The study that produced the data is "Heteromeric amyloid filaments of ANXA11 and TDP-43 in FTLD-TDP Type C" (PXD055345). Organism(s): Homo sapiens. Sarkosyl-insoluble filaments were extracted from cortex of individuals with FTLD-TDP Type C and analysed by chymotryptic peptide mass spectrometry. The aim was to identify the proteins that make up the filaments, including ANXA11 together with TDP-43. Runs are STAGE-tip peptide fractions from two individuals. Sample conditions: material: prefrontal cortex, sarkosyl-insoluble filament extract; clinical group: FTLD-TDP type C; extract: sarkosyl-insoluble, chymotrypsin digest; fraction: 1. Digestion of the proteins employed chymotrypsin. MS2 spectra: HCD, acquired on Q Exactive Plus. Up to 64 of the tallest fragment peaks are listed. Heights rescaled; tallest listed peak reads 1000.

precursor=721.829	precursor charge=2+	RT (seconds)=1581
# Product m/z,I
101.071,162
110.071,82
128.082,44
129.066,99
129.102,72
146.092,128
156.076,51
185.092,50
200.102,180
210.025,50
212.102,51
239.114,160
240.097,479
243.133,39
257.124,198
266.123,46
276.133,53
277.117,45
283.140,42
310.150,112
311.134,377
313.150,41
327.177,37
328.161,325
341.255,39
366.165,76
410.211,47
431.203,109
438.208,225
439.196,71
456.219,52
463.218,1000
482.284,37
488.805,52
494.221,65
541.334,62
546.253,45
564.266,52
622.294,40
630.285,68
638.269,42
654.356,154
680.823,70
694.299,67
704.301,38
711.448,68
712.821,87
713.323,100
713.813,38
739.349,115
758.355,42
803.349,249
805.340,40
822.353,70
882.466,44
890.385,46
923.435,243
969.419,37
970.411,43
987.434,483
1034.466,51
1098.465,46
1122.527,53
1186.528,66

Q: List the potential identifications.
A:
- QQAQPSPM(+15.99)QHQF [confident]

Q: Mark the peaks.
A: a1 (101.071) | imm(H) (110.071) | int. PS (185.092) | int. QA (200.102) | b2-H2O (239.114) | b2-NH3 (240.097) | b2 (257.124) | int. QH (266.123) | y2-H2O (276.133) | y2-NH3 (277.117) | b3-H2O (310.150) | b3-NH3 (311.134) | int. QPS (313.150) | b3 (328.161) | y3 (431.203) | b4-H2O (438.208) | b4-NH3 (439.196) | b4 (456.219) | y8²⁺ (494.221) | b6-H2O (622.294) | b11-H2O²⁺ (630.285) | int. PM(+15.99)QHQ (638.269) | int. PSPM(+15.99)QH (694.299) | precursor-H2O²⁺ (712.821) | precursor-H2O²⁺ isotope (713.323) | y6-CH4SO (739.349) | y6 (803.349) | y7 (890.385) | y8-CH4SO (923.435) | y8-H2O (969.419) | y8-NH3 (970.411) | y8 (987.434) | y9-NH3 (1098.465) | y10-CH4SO (1122.527) | y10 (1186.528)